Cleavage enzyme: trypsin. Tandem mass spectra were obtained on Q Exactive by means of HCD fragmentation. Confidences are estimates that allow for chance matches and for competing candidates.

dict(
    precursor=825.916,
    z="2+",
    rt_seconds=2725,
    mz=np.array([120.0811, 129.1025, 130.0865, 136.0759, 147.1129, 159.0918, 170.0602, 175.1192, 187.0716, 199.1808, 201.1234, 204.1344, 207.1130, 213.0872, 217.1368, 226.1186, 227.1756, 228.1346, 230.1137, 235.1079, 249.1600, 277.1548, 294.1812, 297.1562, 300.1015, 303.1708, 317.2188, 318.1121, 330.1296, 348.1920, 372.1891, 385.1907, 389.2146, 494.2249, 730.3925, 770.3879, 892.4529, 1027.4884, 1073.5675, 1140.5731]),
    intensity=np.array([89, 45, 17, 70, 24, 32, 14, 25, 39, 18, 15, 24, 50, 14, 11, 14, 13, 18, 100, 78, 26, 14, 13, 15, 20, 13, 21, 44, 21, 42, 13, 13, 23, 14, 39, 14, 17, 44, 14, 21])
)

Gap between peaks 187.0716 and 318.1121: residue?
It works out to 131.0405, which fits methionine (M) (residue mass 131.0405).

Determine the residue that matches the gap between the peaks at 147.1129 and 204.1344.
A gap of 57.0215 fits glycine (G), residue mass 57.0215.

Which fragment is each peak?
147.1129 [y1], 204.1344 [y2], 389.2146 [y4], 730.3925 [y7], 1073.5675 [y10], 187.0716 [b2], 318.1121 [b3], 129.1025 [y1-18], 130.0865 [y1-17], 372.1891 [y4-17], 300.1015 [b3-18], 120.0811 [immonium F]

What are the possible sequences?
EGMIFTIEPMINAGK - near certain, 99%

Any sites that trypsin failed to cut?
None.

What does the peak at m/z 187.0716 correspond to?
The ion at m/z 187.0716 is b2, corresponding to the first 2 residues (EG), charge 1+.

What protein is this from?
Methionine aminopeptidase (map, A0ABD4QSN8), residues 213 to 227.